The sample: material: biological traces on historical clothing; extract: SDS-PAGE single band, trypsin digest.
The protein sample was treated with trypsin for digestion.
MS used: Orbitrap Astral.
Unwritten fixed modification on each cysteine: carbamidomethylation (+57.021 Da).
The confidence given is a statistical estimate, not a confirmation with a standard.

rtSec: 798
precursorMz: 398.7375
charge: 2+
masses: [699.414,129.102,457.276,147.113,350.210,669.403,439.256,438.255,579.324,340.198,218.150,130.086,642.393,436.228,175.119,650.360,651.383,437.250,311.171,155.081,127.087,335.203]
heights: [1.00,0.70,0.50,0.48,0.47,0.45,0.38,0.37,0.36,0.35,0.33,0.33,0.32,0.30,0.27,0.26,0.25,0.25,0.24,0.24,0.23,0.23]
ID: PGGKPAAAK (confident)
Formula: C35H61N11O10
Precursor mass error: +0.2 ppm
Share of listed intensity explained: 73%
Backbone bonds with an ion: 6 of 8
Neutral mass: 795.460 Da
Cleavage: one end was not made by the enzyme
Peak identities:
| m/z | ion |
|---|---|
| 147.11 | y1 |
| 218.15 | y2 |
| 457.28 | y5 |
| 642.39 | y7 |
| 699.41 | y8 |
| 350.21 | y8++ |
| 155.08 | b2 |
| 340.20 | b4 |
| 437.25 | b5 |
| 579.32 | b7 |
| 650.36 | b8 |
| 129.10 | y1-H2O |
| 130.09 | y1-NH3 |
| 127.09 | a2 |
| 311.17 | internal PAAA |